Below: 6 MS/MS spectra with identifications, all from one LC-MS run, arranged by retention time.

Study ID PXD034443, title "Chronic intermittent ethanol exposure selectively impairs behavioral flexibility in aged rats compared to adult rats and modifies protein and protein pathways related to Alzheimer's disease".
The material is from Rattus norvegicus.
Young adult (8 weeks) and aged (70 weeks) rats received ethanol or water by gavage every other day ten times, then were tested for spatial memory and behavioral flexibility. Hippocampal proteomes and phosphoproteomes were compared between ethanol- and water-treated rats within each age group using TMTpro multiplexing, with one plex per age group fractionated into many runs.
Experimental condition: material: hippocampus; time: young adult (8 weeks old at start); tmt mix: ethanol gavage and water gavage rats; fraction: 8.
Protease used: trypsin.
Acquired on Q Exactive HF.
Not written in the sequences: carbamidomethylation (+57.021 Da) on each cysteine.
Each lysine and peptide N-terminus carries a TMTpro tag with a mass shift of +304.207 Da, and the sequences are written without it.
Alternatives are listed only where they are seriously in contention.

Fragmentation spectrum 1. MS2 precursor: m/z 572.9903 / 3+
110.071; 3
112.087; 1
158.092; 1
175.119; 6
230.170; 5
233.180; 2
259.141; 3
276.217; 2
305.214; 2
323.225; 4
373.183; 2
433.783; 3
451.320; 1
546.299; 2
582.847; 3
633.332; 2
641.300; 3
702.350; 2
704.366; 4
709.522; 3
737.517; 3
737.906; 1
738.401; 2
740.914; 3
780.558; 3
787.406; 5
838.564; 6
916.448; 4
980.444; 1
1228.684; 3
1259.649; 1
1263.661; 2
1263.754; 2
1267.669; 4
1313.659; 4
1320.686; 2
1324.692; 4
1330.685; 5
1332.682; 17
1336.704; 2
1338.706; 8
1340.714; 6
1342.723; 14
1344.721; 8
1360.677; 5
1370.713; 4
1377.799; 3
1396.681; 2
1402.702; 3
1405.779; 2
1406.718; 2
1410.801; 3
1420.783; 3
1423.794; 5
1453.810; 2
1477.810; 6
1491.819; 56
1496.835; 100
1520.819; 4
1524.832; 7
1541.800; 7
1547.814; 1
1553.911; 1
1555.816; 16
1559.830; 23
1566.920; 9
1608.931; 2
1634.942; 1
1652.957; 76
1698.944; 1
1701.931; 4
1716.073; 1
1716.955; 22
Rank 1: KEM(ox)ASGVNTR (0.90)
Monoisotopic mass: 1715.9485 Da
Protein: V-type proton ATPase 116 kDa subunit a 1 (Atp6v0a1, P25286)
Assignments: 175.12 is y1 +R, 546.30 is y5, 633.33 is y6 +S, 704.37 is y7 +A, 980.44 is y9 +EM(ox), 737.52 is b1 +K, 433.78 is b2 2+ +E, 1228.68 is b6, 158.09 is y1-NH3, 259.14 is y2-NH3, 373.18 is y3-NH3, 787.41 is y8-CH4SO, 916.45 is y9-CH4SO, 1263.75 is b7-CH4SO, 1377.80 is b8-CH4SO, 1423.79 is b8-H2O, 1524.83 is b9-H2O, 709.52 is a1, 838.56 is a2, 1716.96 is p, 112.09 is imm. R-NH3, 305.21 is tag ion

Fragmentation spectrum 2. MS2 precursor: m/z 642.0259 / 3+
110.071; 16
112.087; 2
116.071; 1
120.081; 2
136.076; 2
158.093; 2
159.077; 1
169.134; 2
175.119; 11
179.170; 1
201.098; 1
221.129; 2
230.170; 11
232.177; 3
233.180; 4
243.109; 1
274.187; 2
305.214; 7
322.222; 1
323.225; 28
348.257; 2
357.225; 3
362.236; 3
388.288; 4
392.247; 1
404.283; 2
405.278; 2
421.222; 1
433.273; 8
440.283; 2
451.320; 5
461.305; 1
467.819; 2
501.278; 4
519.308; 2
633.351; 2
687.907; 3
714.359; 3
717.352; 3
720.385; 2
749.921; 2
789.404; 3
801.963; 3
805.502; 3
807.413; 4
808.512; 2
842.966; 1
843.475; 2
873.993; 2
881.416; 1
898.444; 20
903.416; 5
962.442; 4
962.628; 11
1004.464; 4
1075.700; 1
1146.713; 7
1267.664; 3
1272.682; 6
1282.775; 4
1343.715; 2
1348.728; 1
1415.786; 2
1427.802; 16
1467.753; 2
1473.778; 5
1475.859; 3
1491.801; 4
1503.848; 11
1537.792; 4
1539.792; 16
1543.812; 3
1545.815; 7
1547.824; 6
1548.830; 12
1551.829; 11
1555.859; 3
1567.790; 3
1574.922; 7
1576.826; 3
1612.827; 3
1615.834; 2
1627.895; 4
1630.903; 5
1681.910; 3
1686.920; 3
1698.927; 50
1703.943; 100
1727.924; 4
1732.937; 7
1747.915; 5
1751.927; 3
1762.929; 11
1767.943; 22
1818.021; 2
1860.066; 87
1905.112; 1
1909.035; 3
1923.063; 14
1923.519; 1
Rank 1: GAPKPSPMEVM(ox)R (0.90)
Monoisotopic mass: 1923.0567 Da
Assignments: 175.12 is y1 +R, 421.22 is y3 +VM(ox), 962.44 is y8, 1491.80 is y10 +PK, 362.24 is b1 +G, 433.27 is b2 +A, 962.63 is b4 +PK, 1146.71 is b6 +PS, 687.91 is b8 2+ +PM, 1503.85 is b9 +E, 801.96 is b10 2+ +V, 158.09 is y1-NH3, 357.23 is y3-CH4SO, 714.36 is y6-CH4SO, 898.44 is y8-CH4SO, 1427.80 is y10-CH4SO, 1473.78 is y10-H2O, 1545.82 is y11-NH3, 1732.94 is b11-NH3, 405.28 is a2, 1475.86 is a9, 112.09 is imm. R-NH3, 305.21 is tag ion

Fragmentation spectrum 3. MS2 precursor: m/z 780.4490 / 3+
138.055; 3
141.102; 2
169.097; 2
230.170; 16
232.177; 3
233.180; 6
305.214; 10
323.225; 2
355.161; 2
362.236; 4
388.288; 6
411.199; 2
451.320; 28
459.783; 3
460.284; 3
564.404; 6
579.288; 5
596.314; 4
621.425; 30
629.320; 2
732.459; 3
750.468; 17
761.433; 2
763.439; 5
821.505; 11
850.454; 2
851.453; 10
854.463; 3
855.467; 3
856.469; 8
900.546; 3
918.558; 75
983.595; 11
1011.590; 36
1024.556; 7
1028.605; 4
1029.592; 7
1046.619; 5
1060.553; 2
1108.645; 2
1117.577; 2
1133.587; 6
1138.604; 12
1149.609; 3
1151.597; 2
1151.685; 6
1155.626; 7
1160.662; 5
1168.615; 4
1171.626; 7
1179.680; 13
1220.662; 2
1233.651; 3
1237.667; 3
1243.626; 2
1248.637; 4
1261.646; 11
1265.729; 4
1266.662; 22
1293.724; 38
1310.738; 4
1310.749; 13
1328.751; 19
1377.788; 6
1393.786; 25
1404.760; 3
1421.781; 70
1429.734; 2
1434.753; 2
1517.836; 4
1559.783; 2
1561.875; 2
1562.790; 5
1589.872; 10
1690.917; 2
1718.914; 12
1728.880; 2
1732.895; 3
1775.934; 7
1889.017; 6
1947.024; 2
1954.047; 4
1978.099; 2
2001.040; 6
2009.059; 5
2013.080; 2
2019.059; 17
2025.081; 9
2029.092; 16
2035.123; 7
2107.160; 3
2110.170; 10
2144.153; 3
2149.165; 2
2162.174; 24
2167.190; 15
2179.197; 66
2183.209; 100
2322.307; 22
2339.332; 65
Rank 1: GGCKPANQPAEGLK (0.99)
Monoisotopic mass: 2338.3249 Da
Protein: GPRIN family member 3 (Gprin3, A0ABK0LZG4)
Assignments: 451.32 is y1 +K, 564.40 is y2 +L, 621.43 is y3 +G, 750.47 is y4 +E, 821.51 is y5 +A, 918.56 is y6 +P, 459.78 is y6 2+, 1046.62 is y7 +Q, 1160.66 is y8 +N, 1328.75 is y10 +PA, 1978.10 is y13 +GCK, 362.24 is b1 +G, 579.29 is b3 +GC, 1011.59 is b4 +K, 1108.65 is b5 +P, 1179.68 is b6 +A, 1293.72 is b7 +N, 1421.78 is b8 +Q, 1589.87 is b10 +PA, 1718.91 is b11 +E, 1775.93 is b12 +G, 1889.02 is b13 +L, 732.46 is y4-H2O, 900.55 is y6-H2O, 1028.61 is y7-H2O, 1029.59 is y7-NH3, 1310.74 is y10-H2O, 1404.76 is b8-NH3, 851.45 is b11-NH3 2+, 983.60 is a4, 1151.69 is a6, 1265.73 is a7, 1393.79 is a8, 1561.88 is a10, 1690.92 is a11, 2339.33 is p, 141.10 is internal PA-CO, 169.10 is internal PA, 355.16 is internal PAEG, 411.20 is internal PANQ, 761.43 is internal CKPA, 305.21 is tag ion, 460.28 is y6 2+ iso1

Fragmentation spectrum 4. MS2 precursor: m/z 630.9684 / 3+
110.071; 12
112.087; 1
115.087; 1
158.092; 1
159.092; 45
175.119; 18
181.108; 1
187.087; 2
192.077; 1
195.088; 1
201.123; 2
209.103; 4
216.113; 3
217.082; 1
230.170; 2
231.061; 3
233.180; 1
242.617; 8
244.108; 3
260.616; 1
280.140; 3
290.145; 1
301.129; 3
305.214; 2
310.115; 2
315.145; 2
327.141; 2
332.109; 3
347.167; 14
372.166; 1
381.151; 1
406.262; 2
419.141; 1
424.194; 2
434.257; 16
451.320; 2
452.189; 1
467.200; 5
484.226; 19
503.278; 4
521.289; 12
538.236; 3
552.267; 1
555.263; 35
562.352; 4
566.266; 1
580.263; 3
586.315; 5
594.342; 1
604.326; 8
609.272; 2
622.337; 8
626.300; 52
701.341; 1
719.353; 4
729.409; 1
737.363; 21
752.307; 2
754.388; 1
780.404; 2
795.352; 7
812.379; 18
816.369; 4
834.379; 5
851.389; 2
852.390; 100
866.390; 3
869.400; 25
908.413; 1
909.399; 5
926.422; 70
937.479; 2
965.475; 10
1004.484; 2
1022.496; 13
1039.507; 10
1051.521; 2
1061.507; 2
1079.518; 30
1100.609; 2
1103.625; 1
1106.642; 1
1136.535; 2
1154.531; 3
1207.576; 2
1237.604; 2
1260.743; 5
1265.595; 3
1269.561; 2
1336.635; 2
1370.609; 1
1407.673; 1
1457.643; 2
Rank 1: ESTDDLGGWAAHGDR (0.99)
Monoisotopic mass: 1889.8829 Da
Protein: Reticulon-3 (Rtn3, Q6RJR6)
Assignments: 175.12 is y1 +R, 290.15 is y2 +D, 347.17 is y3 +G, 484.23 is y4 +H, 242.62 is y4 2+, 555.26 is y5 +A, 626.30 is y6 +A, 812.38 is y7 +W, 869.40 is y8 +G, 926.42 is y9 +G, 1039.51 is y10 +L, 1154.53 is y11 +D, 1269.56 is y12 +D, 1370.61 is y13 +T, 1457.64 is y14 +S, 434.26 is b1 +E, 521.29 is b2 +S, 622.34 is b3 +T, 737.36 is b4 +D, 852.39 is b5 +D, 965.48 is b6 +L, 1022.50 is b7 +G, 1079.52 is b8 +G, 1265.60 is b9 +W, 1336.64 is b10 +A, 1407.67 is b11 +A, 158.09 is y1-NH3, 467.20 is y4-NH3, 538.24 is y5-NH3, 609.27 is y6-NH3, 795.35 is y7-NH3, 851.39 is y8-H2O, 908.41 is y9-H2O, 909.40 is y9-NH3, 503.28 is b2-H2O, 604.33 is b3-H2O, 719.35 is b4-H2O, 834.38 is b5-H2O, 1004.48 is b7-H2O, 1061.51 is b8-H2O, 406.26 is a1, 594.34 is a3, 937.48 is a6, 1051.52 is a8, 1237.60 is a9, 181.11 is internal AH-CO, 195.09 is internal HG, 209.10 is internal AH, 216.11 is internal GW-CO, 217.08 is internal TD, 231.06 is internal DD, 244.11 is internal GW, 280.14 is internal AAH, 301.13 is internal GGW, 310.12 is internal HGD, 315.15 is internal GWA, 332.11 is internal TDD, 372.17 is internal GGWA, 381.15 is internal AHGD, 419.14 is internal STDD, 110.07 is imm. H, 112.09 is imm. R-NH3, 159.09 is imm. W, 305.21 is tag ion

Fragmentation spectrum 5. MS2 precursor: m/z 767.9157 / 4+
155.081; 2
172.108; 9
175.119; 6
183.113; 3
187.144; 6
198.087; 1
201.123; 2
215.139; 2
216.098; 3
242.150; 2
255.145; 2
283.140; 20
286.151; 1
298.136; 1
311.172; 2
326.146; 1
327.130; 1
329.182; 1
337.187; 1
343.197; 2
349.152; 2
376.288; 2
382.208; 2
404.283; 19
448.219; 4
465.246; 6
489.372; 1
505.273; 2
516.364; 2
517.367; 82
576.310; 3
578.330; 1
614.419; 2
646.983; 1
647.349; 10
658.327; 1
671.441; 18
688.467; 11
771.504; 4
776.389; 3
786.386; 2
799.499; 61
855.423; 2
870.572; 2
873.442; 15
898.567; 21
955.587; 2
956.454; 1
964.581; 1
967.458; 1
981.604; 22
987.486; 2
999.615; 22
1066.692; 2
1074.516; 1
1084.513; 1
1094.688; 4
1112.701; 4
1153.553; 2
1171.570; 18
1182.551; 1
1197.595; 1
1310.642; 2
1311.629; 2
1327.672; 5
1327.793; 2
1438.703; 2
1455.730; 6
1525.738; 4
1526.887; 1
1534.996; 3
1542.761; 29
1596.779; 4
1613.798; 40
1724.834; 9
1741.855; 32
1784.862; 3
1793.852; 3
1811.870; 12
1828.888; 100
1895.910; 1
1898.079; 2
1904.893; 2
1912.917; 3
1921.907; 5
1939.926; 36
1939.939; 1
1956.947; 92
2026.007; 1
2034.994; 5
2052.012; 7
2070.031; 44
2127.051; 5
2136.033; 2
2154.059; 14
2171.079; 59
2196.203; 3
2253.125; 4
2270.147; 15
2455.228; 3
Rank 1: VLPGQVTLQSQASQRPSNPEAATTQR (0.99)
Monoisotopic mass: 3067.6335 Da
Assignments: 175.12 is y1 +R, 505.27 is y4 +TTQ, 576.31 is y5 +A, 647.35 is y6 +A, 776.39 is y7 +E, 873.44 is y8 +P, 987.49 is y9 +N, 1074.52 is y10 +S, 1171.57 is y11 +P, 1327.67 is y12 +R, 1455.73 is y13 +Q, 1542.76 is y14 +S, 1613.80 is y15 +A, 1741.86 is y16 +Q, 1828.89 is y17 +S, 1956.95 is y18 +Q, 2070.03 is y19 +L, 2171.08 is y20 +T, 2270.15 is y21 +V, 2455.23 is y23 +GQ, 404.28 is b1 +V, 517.37 is b2 +L, 614.42 is b3 +P, 671.44 is b4 +G, 799.50 is b5 +Q, 898.57 is b6 +V, 999.62 is b7 +T, 1112.70 is b8 +L, 1327.79 is b10 +QS, 1526.89 is b12 +QA, 1898.08 is b15 +SQR, 2196.20 is b18 +PSN, 286.15 is y2-NH3, 1153.55 is y11-H2O, 1310.64 is y12-NH3, 1438.70 is y13-NH3, 1525.74 is y14-NH3, 1596.78 is y15-NH3, 1724.83 is y16-NH3, 1811.87 is y17-NH3, 1939.93 is y18-NH3, 2052.01 is y19-H2O, 2154.06 is y20-NH3, 2253.13 is y21-NH3, 981.60 is b7-H2O, 1094.69 is b8-H2O, 376.29 is a1, 489.37 is a2, 771.50 is a5, 870.57 is a6, 155.08 is internal PG, 183.11 is internal VT-H2O, 187.14 is internal TL-CO, 198.09 is internal QS-H2O, 201.12 is internal VT, 215.14 is internal TL, 216.10 is internal QS, 242.15 is internal LQ, 283.14 is internal PGQ, 311.17 is internal QVT-H2O, 329.18 is internal QVT, 343.20 is internal TLQ, 382.21 is internal PGQV

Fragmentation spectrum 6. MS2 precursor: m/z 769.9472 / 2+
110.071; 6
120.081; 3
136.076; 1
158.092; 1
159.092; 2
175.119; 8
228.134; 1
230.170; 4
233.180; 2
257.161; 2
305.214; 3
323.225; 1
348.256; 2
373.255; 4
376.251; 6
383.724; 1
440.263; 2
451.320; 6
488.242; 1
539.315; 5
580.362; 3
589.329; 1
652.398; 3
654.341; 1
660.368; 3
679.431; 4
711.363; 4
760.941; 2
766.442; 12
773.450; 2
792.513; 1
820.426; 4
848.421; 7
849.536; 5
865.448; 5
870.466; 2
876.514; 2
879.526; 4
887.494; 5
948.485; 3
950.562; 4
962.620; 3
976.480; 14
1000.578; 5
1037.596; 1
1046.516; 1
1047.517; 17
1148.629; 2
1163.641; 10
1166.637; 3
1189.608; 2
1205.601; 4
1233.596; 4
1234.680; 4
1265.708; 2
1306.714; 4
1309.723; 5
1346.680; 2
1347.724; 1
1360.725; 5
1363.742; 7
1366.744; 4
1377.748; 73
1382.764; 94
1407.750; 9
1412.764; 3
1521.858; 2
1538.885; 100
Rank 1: AYLNIASEVVR (0.99)
Monoisotopic mass: 1537.8789 Da
Protein: NUBP iron-sulfur cluster assembly factor like (Nubpl, A0A8I6ARC8)
Assignments: 175.12 is y1 +R, 373.26 is y3 +VV, 589.33 is y5 +SE, 660.37 is y6 +A, 773.45 is y7 +I, 887.49 is y8 +N, 1000.58 is y9 +L, 1163.64 is y10 +Y, 376.25 is b1 +A, 539.32 is b2 +Y, 652.40 is b3 +L, 766.44 is b4 +N, 879.53 is b5 +I, 950.56 is b6 +A, 1037.60 is b7 +S, 1166.64 is b8 +E, 1265.71 is b9 +V, 158.09 is y1-NH3, 257.16 is y2-NH3, 870.47 is y8-NH3, 1148.63 is b8-H2O, 348.26 is a1, 760.94 is p-H2O 2+, 1538.89 is p, 136.08 is imm. Y, 305.21 is tag ion